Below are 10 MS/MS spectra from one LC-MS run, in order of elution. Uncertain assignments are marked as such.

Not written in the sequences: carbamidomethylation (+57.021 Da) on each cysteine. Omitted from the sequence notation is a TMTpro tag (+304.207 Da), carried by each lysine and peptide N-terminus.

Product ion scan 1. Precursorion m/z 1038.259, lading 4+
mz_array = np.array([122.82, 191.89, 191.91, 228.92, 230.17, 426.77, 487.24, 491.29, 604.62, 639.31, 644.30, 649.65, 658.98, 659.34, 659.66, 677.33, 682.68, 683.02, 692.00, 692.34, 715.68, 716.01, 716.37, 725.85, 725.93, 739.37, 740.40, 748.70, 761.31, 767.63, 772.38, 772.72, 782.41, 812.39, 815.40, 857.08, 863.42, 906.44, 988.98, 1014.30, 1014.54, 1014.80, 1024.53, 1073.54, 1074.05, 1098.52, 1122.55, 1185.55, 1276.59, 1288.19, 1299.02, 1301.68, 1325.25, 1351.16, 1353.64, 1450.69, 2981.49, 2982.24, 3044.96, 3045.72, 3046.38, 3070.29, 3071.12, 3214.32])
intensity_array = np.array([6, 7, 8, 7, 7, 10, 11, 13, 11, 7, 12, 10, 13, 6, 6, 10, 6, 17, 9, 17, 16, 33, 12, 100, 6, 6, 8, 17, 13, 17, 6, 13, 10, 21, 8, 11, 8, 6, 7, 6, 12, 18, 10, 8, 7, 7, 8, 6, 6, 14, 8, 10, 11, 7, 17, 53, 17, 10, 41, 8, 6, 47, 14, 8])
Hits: {"KDSAES[+79.9663]HSSGHYVAVAQSGLPPASGQTPAPEQDR": 0.25, "KDS[+79.9663]AESHSSGHYVAVAQSGLPPASGQTPAPEQDR": 0.20, "KDSAESHS[+79.9663]SGHYVAVAQSGLPPASGQTPAPEQDR": 0.20, "KDSAESHSS[+79.9663]GHYVAVAQSGLPPASGQTPAPEQDR": 0.20}
Same sequence; the site is what is uncertain.
Protein: Capping protein-inhibiting regulator of actin dynamics (Cracd, Q5PR69)
Annotated peaks, taking the likeliest candidate:
  426.77 b2^2+
  604.62 b11^3+
  644.30 y5
  658.98 b12^3+
  677.33 y13^2+
  692.00 b13^3+
  692.34 b13^3+ isotope
  715.68 b14^3+
  716.01 b14^3+ isotope
  725.85 y14^2+
  748.70 b15^3+
  772.38 b16^3+
  772.72 b16^3+ isotope
  812.39 y7
  906.44 b11^2+
  1098.52 y10
  1122.55 b15^2+
  1185.55 y11
  1301.68 b20-98^2+
  1353.64 y13
  1450.69 y14

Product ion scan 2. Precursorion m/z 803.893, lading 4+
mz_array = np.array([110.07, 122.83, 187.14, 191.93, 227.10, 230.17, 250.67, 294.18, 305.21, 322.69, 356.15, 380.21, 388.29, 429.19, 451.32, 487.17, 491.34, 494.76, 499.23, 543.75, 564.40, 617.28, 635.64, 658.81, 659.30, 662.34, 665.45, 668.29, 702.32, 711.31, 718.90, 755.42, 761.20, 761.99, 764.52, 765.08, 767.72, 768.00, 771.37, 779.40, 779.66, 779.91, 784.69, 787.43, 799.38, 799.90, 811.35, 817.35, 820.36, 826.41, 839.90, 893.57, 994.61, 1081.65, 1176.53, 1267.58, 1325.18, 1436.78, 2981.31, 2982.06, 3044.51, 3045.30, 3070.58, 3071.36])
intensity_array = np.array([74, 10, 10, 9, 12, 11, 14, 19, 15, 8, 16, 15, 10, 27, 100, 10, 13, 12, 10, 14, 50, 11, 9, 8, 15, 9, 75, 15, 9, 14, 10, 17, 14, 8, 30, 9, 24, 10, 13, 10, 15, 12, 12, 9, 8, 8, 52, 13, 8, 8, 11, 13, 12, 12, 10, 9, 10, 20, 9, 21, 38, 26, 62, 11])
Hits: {"RGS[+79.9663]GDSAAFTSMSHPEESTEVTLK": 0.99}
PTMs: phosphorylation on S3
Protein: AHNAK nucleoprotein 2 (Ahnak2, A0A7N9VR94)
Stretches of unproven order: R1-D5, S6-A8, T10-S13, P15-E16
Annotated peaks:
  110.07 H immonium
  227.10 int PE
  294.18 b3-98^2+
  305.21 tag ion
  322.69 b4-98^2+
  356.15 int PEE
  380.21 b5-98^2+
  429.19 b5^2+
  451.32 y1
  494.76 b8-98^2+
  499.23 b7-18^2+
  543.75 b8^2+
  564.40 y2
  617.28 b9^2+
  658.81 b10-18^2+
  659.30 b10-17^2+
  662.34 b11-98^2+
  665.45 y3
  668.29 b16^3+
  702.32 b11-18^2+
  718.90 y10^2+
  764.52 y4
  771.37 b13-98^2+
  779.40 p-98^4+
  787.43 y11^2+
  799.38 p-18^4+
  811.35 b13-18^2+
  820.36 b13^2+
  839.90 b14-98^2+
  893.57 y5
  994.61 y6
  1081.65 y7
  1436.78 y10

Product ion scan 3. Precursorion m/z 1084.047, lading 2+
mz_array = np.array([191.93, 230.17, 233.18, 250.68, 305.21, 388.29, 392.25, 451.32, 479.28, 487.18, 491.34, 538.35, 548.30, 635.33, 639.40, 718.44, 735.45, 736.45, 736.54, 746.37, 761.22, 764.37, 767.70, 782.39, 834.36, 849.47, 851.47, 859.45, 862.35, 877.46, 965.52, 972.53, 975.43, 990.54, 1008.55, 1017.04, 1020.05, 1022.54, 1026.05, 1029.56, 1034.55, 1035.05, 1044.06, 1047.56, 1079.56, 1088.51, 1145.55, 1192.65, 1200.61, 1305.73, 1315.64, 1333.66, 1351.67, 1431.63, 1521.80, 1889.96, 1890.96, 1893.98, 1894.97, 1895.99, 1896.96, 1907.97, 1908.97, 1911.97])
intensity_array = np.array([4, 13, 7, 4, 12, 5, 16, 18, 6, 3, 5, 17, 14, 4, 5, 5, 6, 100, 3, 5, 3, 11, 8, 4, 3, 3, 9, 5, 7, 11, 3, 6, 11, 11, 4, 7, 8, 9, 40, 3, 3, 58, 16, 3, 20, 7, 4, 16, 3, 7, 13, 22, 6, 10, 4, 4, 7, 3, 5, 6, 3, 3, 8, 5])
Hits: {"SSS[+79.9663]SEILGGNDPTSK": 0.90, "SSSS[+79.9663]EILGGNDPTSK": 0.05}
Same sequence; the site is what is uncertain.
PTMs: phosphorylation on S3
Protein: X-linked retinitis pigmentosa GTPase regulator (Rpgr, Q9R0X5)
Stretches of unproven order: S4-E5
Annotated peaks, taking the likeliest candidate:
  305.21 tag ion
  392.25 b1
  451.32 y1
  479.28 b2
  538.35 y2
  548.30 b3-98
  635.33 b4-98
  639.40 y3
  718.44 y4-18
  736.45 y4
  764.37 b5-98
  834.36 a5
  851.47 y5
  862.35 b5
  877.46 b6-98
  965.52 y6
  975.43 b6
  990.54 b7-98
  1022.54 y7
  1035.05 p-98^2+
  1047.56 b8-98
  1079.56 y8
  1088.51 b7
  1145.55 b8
  1192.65 y9
  1305.73 y10
  1333.66 b11-98
  1431.63 b11
  1521.80 y12

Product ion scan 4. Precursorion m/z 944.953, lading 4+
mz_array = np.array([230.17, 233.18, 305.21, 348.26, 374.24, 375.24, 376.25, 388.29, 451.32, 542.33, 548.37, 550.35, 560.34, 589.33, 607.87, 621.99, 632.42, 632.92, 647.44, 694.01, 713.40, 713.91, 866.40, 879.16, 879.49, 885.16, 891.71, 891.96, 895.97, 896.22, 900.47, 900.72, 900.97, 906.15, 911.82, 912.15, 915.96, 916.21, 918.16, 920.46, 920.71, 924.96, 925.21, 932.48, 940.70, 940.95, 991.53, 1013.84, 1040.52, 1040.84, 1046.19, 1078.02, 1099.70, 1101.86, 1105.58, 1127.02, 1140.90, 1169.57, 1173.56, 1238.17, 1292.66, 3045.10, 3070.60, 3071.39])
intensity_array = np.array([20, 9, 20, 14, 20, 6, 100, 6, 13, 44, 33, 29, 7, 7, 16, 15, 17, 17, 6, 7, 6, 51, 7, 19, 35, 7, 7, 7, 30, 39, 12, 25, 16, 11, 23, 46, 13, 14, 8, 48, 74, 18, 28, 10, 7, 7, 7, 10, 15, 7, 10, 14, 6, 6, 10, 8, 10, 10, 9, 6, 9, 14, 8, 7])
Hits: {"APS[+79.9663]PETQTCILDTDGRGS[+79.9663]PDDSKEK": 0.85}
PTMs: phosphorylation on S3 and phosphorylation on S18
Protein: G-protein coupled receptor 151 protein (Gpr151, Q7TSN6)
Stretches of unproven order: P2-E5, T6-D12, T13-D14, G15-S18, P19-D20, S22-E24
Annotated peaks:
  305.21 tag ion
  348.26 a1
  376.25 b1
  451.32 y1
  542.33 b3-98
  550.35 y4^2+
  607.87 y5^2+
  621.99 y11^3+
  694.01 y13^3+
  713.91 y7^2+
  866.40 b5
  920.46 p-98^4+
  920.71 p-98^4+ isotope
  932.48 y11^2+
  940.70 p-17^4+
  940.95 p-17^4+ isotope
  991.53 y13-98^2+
  1040.52 y13^2+
  1099.70 y4
  1105.58 y15-98^2+
  1127.02 b18-98^2+
  1292.66 y18-98^2+

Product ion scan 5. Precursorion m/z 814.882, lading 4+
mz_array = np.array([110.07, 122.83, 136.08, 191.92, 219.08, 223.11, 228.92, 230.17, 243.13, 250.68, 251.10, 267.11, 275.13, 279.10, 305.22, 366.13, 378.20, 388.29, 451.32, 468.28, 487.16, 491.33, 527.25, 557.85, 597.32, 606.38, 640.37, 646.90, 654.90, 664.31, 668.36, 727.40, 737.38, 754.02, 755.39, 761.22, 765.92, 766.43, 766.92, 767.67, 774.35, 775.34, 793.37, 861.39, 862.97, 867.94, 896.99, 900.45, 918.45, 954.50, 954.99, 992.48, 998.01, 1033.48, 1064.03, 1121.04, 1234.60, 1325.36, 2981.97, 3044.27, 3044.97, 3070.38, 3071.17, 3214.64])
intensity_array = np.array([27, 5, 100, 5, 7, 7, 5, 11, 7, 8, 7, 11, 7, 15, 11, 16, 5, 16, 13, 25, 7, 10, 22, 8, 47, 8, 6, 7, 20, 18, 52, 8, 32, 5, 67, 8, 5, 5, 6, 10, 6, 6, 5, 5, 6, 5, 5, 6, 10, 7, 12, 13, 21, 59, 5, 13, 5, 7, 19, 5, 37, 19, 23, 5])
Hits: {"YEASYDMSDS[+79.9663]GKLESLQHHEEL": 0.95}
PTMs: phosphorylation on S10
Protein: ATP-dependent 6-phosphofructokinase, platelet type (Pfkp, Q9WUA3)
Stretches of unproven order: M7-K12, L13-E14, S15-Q17, H19-L22
Annotated peaks:
  110.07 H immonium
  136.08 Y immonium
  219.08 int MS
  223.11 int SY-28
  243.13 y2-18
  251.10 int SY
  267.11 int HE
  275.13 int HH
  279.10 int YD
  305.22 tag ion
  366.13 int SYD
  468.28 b1
  527.25 y4
  597.32 b2
  640.37 a3
  664.31 y5
  668.36 b3
  727.40 a4
  737.38 b4-18
  755.39 b4
  774.35 y6-18
  775.34 y6-17
  896.99 y13-98^2+
  900.45 b5-18
  918.45 b5
  954.50 y14-98^2+
  992.48 y8
  998.01 y15-98^2+
  1033.48 b6
  1121.04 y17-98^2+
  1234.60 y10

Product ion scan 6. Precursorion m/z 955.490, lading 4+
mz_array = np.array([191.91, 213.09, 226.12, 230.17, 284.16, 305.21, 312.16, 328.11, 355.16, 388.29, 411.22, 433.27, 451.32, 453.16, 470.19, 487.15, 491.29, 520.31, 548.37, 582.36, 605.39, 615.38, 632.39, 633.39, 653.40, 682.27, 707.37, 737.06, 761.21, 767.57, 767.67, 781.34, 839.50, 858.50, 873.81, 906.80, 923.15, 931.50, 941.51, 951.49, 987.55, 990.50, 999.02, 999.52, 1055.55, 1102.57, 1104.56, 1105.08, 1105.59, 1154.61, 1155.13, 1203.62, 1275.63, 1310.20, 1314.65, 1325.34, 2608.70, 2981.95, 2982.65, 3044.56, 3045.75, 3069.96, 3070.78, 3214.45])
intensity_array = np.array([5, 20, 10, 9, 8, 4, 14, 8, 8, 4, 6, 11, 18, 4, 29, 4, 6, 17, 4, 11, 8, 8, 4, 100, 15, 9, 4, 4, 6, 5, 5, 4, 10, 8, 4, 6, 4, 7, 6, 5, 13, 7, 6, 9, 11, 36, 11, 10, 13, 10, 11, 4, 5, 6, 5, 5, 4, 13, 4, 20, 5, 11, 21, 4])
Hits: {"QSLPQEDPDVVVIDSSKHS[+79.9663]DDSVAMK": 0.70, "QSLPQEDPDVVVIDSS[+79.9663]KHSDDSVAMK": 0.15, "QSLPQEDPDVVVIDS[+79.9663]SKHSDDSVAMK": 0.10}
Same sequence; the site is what is uncertain.
Protein: Voltage-gated inwardly rectifying potassium channel KCNH7 (Kcnh7, Q9ER47)
Annotated peaks, taking the likeliest candidate:
  213.09 int DP
  226.12 int PQ
  305.21 tag ion
  312.16 int PDV
  328.11 int DPD
  355.16 int PQE
  411.22 int PDVV
  433.27 b1
  451.32 y1
  470.19 int PQED
  520.31 b2
  582.36 y2
  605.39 a3
  615.38 b3-18
  633.39 b3
  653.40 y3
  682.27 int PQEDPD
  839.50 y5
  858.50 b5
  941.51 y12-98^2+
  987.55 b6
  990.50 y12^2+
  999.02 y13-98^2+
  999.52 y13-98^2+ isotope
  1055.55 y14-98^2+
  1102.57 b7
  1104.56 y14^2+
  1203.62 y16^2+
  1275.63 y9-98
  1310.20 y19-98^2+
  1314.65 b9

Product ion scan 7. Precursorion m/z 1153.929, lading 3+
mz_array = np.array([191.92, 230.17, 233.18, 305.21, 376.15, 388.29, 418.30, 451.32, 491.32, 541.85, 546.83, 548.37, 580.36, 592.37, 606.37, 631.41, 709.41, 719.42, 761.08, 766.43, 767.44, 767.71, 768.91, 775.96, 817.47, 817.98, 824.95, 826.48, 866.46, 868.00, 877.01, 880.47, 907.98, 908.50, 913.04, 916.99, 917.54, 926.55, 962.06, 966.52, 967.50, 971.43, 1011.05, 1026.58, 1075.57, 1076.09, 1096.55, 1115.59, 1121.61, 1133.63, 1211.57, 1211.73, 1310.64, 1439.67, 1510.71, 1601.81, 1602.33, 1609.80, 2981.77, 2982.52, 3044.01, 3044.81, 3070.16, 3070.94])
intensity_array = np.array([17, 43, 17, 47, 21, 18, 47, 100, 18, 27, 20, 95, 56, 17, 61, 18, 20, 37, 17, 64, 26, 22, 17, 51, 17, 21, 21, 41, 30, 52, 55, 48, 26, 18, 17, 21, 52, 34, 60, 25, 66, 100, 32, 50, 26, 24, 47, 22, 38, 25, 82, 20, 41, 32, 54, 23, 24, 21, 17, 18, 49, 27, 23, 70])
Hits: {"LYKS[+79.9663]EPELTTVAEVDESNGEEK": 0.99}
PTMs: phosphorylation on S4
Protein: Pleckstrin homology domain containing, family A member 5 (Plekha5, E9Q6H8)
Stretches of unproven order: Y2-L8
Annotated peaks:
  305.21 tag ion
  418.30 b1
  451.32 y1
  541.85 b4-98^2+
  580.36 y2
  606.37 b5-98^2+
  709.41 y3
  719.42 b7-98^2+
  766.43 y4
  775.96 b8-98^2+
  824.95 b8^2+
  826.48 b9-98^2+
  866.46 b9-18^2+
  877.01 b10-98^2+
  880.47 y5
  916.99 b10-18^2+
  926.55 b11-98^2+
  962.06 b12-98^2+
  966.52 b11-18^2+
  967.50 y6
  1011.05 b12^2+
  1026.58 b13-98^2+
  1075.57 b13^2+
  1096.55 y7
  1133.63 b15-98^2+
  1211.57 y8
  1211.73 b5-98
  1310.64 y9
  1439.67 y10
  1510.71 y11
  1609.80 y12

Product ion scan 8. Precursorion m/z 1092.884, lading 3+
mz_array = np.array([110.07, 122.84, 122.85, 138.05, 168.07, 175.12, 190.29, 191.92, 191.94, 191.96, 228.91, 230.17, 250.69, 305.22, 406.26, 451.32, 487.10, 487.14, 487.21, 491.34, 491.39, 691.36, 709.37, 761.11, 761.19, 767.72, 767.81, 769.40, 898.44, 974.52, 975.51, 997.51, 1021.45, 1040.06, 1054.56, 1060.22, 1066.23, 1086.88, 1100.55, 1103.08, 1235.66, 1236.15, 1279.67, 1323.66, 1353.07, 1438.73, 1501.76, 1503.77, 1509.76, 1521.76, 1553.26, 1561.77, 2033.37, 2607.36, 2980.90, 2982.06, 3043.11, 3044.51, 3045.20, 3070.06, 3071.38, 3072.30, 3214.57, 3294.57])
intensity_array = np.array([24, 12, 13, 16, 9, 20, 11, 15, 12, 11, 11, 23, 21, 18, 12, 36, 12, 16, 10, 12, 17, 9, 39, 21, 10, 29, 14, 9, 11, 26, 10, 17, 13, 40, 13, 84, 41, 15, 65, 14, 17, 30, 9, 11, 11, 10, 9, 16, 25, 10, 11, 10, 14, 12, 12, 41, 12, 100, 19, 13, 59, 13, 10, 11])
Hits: {"TESSPPAPPISLGSDRLS[+79.9663]PAAMNEQALR": 0.55}
Annotated peaks:
  175.12 y1
  305.22 tag ion
  406.26 b1
  691.36 b4-18
  709.37 b4
  974.52 b7
  1040.06 b18-98^2+
  1054.56 y20-98^2+
  1060.22 p-98^3+
  1086.88 p-18^3+
  1100.55 y10
  1103.08 y21-98^2+
  1235.66 y24-98^2+
  1236.15 y24-98^2+ isotope

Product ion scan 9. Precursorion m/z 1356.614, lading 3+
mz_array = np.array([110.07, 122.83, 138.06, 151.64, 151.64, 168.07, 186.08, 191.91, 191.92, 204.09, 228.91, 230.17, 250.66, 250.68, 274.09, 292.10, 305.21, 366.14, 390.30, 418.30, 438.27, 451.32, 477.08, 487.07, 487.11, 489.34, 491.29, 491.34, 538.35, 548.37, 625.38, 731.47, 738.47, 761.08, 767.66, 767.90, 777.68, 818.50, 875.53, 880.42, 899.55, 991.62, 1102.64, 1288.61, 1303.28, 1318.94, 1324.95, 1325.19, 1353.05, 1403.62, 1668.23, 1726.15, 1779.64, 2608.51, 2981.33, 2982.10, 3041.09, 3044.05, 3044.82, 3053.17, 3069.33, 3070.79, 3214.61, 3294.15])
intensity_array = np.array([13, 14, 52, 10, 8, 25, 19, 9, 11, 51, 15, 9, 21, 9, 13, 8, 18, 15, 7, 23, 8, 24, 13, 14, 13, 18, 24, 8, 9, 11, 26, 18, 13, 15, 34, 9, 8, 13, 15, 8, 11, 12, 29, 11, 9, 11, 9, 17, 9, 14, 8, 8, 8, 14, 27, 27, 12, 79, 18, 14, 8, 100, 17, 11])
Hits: {"IALESVGQPEEQM[+15.9949]ES[+79.9663]GNCSGGDDDWTHLSSK": 0.45, "IALESVGQPEEQM[+15.9949]ESGNCS[+79.9663]GGDDDWTHLSSK": 0.40, "IALESVGQPEEQM[+15.9949]ESGNCSGGDDDWT[+79.9663]HLSSK": 0.05}
Same sequence; the site is what is uncertain.
Protein: Sequestosome-1 (Sqstm1, Q64337)
Annotated peaks, taking the likeliest candidate:
  110.07 H immonium
  305.21 tag ion
  390.30 a1
  418.30 b1
  438.27 y5^2+
  451.32 y1
  489.34 b2
  538.35 y2
  625.38 y3
  731.47 b4
  738.47 y4
  818.50 b5
  875.53 y5
  899.55 b6-18
  1102.64 b8

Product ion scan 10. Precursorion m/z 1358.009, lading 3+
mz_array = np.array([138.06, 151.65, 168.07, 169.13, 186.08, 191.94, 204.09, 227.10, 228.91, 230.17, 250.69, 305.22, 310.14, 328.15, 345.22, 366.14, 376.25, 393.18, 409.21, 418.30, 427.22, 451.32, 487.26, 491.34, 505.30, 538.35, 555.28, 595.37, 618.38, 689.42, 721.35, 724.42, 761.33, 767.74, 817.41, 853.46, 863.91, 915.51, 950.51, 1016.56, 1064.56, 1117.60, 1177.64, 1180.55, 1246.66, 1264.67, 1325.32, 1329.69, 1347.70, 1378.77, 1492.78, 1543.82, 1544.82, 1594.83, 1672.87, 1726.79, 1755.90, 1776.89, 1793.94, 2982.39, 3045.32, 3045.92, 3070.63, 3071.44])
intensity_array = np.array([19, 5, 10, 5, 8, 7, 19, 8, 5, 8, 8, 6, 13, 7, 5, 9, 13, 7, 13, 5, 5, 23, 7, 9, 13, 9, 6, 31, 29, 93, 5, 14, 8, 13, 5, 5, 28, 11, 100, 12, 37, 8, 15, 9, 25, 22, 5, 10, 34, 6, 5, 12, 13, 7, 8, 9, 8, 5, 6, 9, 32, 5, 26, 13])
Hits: {"AELAPETTETPVET[+79.9663]PETVQATDLSLNPEEGSK": 0.75, "AELAPETTETPVETPET[+79.9663]VQATDLSLNPEEGSK": 0.10, "AELAPETTETPVETPETVQAT[+79.9663]DLSLNPEEGSK": 0.10}
Same sequence; the site is what is uncertain.
Protein: Proline-rich transmembrane protein 2 (Prrt2, E9PUL5)
Annotated peaks, taking the likeliest candidate:
  227.10 int PE
  305.22 tag ion
  310.14 int PET-18
  328.15 int PET
  376.25 b1
  427.22 int ETPV
  451.32 y1
  505.30 b2
  538.35 y2
  555.28 int PETVQ
  595.37 y3
  618.38 b3
  689.42 b4
  724.42 y4
  853.46 y5
  915.51 b6
  950.51 y6
  1016.56 b7
  1064.56 y7
  1117.60 b8
  1177.64 y8
  1246.66 b9
  1264.67 y9
  1329.69 b10-18
  1347.70 b10
  1492.78 y11
  1543.82 b12
  1544.82 b12 isotope
  1672.87 b13
  1755.90 b14-98

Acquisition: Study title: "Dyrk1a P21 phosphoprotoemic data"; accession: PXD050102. The sample material stems from Mus musculus. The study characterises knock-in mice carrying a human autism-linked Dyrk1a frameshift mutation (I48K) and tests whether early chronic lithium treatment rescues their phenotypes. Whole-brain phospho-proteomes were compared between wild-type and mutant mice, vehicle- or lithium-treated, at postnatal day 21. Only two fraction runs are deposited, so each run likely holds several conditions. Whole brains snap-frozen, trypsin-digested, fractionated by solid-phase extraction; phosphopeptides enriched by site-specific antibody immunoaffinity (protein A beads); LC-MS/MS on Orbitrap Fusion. Sample details: material: whole brain; time: postnatal day 21; extract: phosphopeptide immunoaffinity enrichment. Protease for the digest: trypsin. Which instrument and fragmentation? Orbitrap Fusion and HCD.